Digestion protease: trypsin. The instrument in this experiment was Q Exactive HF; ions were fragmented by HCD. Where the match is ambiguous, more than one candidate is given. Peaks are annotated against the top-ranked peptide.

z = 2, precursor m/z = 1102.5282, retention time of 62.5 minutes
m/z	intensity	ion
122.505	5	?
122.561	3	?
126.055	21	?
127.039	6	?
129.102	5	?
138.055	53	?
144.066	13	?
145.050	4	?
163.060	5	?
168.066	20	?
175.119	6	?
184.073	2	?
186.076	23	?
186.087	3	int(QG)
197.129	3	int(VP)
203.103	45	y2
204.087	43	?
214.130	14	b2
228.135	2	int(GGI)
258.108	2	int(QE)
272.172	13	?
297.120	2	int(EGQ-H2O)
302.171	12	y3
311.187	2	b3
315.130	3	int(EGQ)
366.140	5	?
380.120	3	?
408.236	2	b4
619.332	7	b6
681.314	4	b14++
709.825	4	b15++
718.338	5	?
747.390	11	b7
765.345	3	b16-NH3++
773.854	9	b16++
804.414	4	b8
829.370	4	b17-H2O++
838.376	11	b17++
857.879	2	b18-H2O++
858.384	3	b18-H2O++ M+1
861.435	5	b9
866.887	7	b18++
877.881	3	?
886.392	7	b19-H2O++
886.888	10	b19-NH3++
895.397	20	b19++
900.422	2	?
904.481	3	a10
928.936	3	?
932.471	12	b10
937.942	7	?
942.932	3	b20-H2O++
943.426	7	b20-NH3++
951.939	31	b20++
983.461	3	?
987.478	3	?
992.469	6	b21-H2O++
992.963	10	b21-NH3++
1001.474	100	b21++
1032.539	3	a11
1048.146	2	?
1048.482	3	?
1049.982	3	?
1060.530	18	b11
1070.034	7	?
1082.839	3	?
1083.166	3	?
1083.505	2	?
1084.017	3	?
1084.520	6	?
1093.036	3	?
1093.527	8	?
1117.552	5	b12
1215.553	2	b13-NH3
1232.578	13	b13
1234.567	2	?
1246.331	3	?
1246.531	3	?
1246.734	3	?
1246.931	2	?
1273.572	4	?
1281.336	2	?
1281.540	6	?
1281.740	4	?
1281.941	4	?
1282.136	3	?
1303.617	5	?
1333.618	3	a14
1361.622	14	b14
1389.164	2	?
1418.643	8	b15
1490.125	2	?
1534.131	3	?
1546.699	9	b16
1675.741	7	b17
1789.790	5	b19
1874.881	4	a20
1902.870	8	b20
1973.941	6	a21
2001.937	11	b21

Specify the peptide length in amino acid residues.
A total of 23 residues.

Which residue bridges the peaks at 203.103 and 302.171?
Gap 99.068: valine (V), residue mass 99.068.

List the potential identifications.
RGPPPNQGGAQGDEGQEGGIVPS - high